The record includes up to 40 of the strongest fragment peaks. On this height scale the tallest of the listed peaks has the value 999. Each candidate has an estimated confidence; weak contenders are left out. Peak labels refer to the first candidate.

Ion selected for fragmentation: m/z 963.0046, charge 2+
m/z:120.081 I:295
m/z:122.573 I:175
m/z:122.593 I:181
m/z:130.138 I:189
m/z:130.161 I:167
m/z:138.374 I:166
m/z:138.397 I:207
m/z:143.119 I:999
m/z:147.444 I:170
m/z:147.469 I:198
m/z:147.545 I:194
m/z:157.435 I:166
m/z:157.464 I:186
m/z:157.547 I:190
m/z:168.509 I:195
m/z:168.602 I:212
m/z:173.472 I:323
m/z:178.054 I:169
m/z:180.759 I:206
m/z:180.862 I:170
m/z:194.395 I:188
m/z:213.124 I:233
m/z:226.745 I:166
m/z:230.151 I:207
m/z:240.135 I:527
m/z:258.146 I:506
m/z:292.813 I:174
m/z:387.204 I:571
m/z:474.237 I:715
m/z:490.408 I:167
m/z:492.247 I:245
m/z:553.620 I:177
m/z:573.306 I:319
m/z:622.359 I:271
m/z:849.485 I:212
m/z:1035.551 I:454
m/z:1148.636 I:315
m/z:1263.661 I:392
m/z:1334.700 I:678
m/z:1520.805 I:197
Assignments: y5 = 622.359 | y7 = 849.485 | y9 = 1035.551 | y10 = 1148.636 | y11 = 1263.661 | y12 = 1334.700 | y14 = 1520.805 | b2 = 258.146 | b4 = 492.247 | b2-H2O = 240.135 | b3-H2O = 387.204 | b4-H2O = 474.237 | b5-H2O = 573.306 | a1 = 143.119 | a2 = 230.151 | imm(F) = 120.081
Sequences that fit:
#1 [Carbamidomethyl]-LSFSVADLADNINTFIK, 70%
Neutral mass: 1923.995 Da

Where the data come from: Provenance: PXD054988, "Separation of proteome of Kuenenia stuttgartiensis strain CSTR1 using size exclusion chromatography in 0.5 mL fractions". Organism of origin: Candidatus Kuenenia stuttgartensis. Proteins were digested with trypsin. The instrument in this experiment was Orbitrap Fusion; ions were fragmented by HCD.